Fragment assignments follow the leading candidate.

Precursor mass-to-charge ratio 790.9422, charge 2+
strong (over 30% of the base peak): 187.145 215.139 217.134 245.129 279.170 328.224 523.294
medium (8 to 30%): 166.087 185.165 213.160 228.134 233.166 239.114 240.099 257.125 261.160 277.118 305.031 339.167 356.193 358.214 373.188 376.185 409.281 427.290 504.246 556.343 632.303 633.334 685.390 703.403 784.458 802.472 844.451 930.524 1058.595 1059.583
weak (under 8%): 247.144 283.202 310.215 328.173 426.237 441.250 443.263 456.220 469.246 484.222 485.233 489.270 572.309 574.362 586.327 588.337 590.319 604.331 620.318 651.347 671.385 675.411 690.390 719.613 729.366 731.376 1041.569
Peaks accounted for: 166.087 is y(1), 279.170 is y(2), 426.237 is y(3), 523.294 is y(4), 651.347 is y(5), 215.139 is b(2), 328.224 is b(3), 427.290 is b(4), 574.362 is b(5), 703.403 is b(6), 802.472 is b(7), 930.524 is b(8), 1058.595 is b(9), 261.160 is y(2)-H2O, 310.215 is b(3)-H2O, 409.281 is b(4)-H2O, 556.343 is b(5)-H2O, 685.390 is b(6)-H2O, 784.458 is b(7)-H2O, 1041.569 is b(9)-NH3, 187.145 is a(2), 675.411 is a(6), 185.165 is internal LV-CO, 213.160 is internal LV, 217.134 is internal PF-CO, 228.134 is internal VQ, 245.129 is internal PF, 247.144 is internal VF, 257.125 is internal QQ, 277.118 is internal FE, 356.193 is internal VQQ, 358.214 is internal PFL, 373.188 is internal QPF, 376.185 is internal VFE, 485.233 is internal EVQQ, 489.270 is internal LVFE, 504.246 is internal FEVQ
Plausible peptides:
* TLLVFEVQQPFLF, 0.99
PTMs: none | Calculated monoisotopic mass: 1579.8650 Da | Precursor mass error: +3.1 ppm | Matched intensity: 81% | Cleavages seen: 11 of 12 | Organism: Homo sapiens | Observed mass: 1579.870 Da | Specificity: one end was not made by the enzyme | Order not shown by the fragments: T1-L2

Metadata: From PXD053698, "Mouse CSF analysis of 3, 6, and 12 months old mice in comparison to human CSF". Species in the dataset: Homo sapiens and Mus musculus. The sample: clinical group: no history of neurological disease; material: cerebrospinal fluid. Digested with trypsin. How were the spectra acquired? On Q Exactive, using HCD.